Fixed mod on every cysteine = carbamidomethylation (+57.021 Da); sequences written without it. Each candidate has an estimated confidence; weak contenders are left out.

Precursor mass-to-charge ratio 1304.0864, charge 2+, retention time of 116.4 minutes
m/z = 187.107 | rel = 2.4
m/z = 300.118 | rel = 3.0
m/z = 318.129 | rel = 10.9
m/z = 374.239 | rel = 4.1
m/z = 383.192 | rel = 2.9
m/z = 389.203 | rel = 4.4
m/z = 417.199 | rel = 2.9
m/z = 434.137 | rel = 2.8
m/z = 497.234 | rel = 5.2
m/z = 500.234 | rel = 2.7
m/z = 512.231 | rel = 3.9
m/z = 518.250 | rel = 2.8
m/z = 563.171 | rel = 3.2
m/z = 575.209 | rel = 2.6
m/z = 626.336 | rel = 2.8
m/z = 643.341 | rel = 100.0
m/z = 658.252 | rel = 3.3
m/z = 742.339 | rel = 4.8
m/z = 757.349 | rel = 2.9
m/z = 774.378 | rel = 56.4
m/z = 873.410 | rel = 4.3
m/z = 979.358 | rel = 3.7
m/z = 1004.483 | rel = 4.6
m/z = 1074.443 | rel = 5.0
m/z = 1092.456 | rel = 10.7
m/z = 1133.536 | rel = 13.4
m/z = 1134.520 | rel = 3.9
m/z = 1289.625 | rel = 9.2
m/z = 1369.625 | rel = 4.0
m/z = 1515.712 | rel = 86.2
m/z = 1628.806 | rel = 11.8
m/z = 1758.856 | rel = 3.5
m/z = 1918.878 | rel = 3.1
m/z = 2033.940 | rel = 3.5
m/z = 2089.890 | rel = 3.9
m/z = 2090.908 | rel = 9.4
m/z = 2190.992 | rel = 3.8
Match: TTDVTGN[+0.9840]CELPEGVEMVMPGDNIK
Assignment confidence: 70%
Runners-up: none close
Neutral mass: 2606.158 Da
Annotated peaks: 300.118 is b3-H2O+ | 318.129 is b3+ | 374.239 is y3+ | 383.192 is int(PEGV) | 389.203 is a4+ | 417.199 is b4+ | 434.137 is int(TGN[+0.9840]C) | 497.234 is int(PGDNI) | 500.234 is b5-H2O+ | 518.250 is b5+ | 643.341 is y6+ | 757.349 is y7-NH3+ | 774.378 is y7+ | 979.358 is b9+ | 1004.483 is y9+ | 1074.443 is b10-H2O+ | 1092.456 is b10+ | 1133.536 is y10+ | 1289.625 is y12+ | 1515.712 is y14+ | 1628.806 is y15+ | 2089.890 is y19+ | 2090.908 is y19+ M+1 | 2190.992 is y20+

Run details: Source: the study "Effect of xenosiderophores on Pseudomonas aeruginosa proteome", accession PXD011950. The sample analysed here came from Pseudomonas aeruginosa PAO1. Sample conditions: strain: PAO1; material: cell lysate; medium: iron-starvation medium. The protein sample was treated with trypsin for digestion. Instrument: Q Exactive.